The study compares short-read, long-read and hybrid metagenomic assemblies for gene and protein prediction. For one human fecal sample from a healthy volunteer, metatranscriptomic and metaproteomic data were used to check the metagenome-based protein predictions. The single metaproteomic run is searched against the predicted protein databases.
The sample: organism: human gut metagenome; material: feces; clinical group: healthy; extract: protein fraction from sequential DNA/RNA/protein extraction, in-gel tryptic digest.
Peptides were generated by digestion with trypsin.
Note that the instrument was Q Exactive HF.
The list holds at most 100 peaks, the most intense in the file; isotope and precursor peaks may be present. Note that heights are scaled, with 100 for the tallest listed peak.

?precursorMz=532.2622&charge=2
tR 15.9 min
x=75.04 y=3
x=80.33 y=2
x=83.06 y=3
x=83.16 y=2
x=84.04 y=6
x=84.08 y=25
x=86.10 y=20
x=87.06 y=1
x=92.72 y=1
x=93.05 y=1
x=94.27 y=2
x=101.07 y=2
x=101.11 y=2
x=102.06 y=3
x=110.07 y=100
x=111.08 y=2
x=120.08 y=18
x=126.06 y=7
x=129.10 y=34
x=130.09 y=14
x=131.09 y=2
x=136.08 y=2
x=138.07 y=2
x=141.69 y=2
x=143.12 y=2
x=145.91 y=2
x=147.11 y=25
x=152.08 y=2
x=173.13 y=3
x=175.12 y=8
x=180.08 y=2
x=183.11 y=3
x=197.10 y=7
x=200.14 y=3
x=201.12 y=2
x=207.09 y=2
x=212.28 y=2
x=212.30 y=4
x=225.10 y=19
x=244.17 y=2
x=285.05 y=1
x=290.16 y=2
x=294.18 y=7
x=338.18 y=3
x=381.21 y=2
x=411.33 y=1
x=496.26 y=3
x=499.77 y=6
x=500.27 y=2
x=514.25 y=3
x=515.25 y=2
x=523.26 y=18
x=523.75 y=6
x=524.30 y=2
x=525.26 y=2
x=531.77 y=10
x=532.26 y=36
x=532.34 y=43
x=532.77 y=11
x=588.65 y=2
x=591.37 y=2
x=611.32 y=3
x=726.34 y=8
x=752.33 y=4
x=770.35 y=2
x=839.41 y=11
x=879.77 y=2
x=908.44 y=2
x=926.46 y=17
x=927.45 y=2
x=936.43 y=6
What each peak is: 147.11 (y1), 294.18 (y2), 381.21 (y3), 525.26 (y5), 726.34 (y7), 839.41 (y8), 926.46 (y9), 225.10 (b2), 338.18 (b3), 770.35 (b8), 129.10 (y1-H2O), 130.09 (y1-NH3), 908.44 (y9-H2O), 207.09 (b2-H2O), 752.33 (b8-H2O), 197.10 (a2), 523.26 (precursor-H2O++), 523.75 (precursor-NH3++), 532.26 (precursor++), 173.13 (int SL-CO), 183.11 (int SL-H2O), 201.12 (int SL), 84.08 (imm K-NH3), 86.10 (imm L/I), 87.06 (imm N), 101.11 (imm K), 110.07 (imm H), 120.08 (imm F), 111.08 (imm H iso1), 532.77 (precursor++ iso1), 927.45 (y9 iso1)
Best match: HSLSNSGSFK
Confidence in the match: very high
Lower-ranked matches: none found
PTMs: none | Chemical formula: C45H70N14O16 | Calculated monoisotopic mass: 1062.5094 Da | Error: +0.4 ppm | Cleavages seen: 7 of 9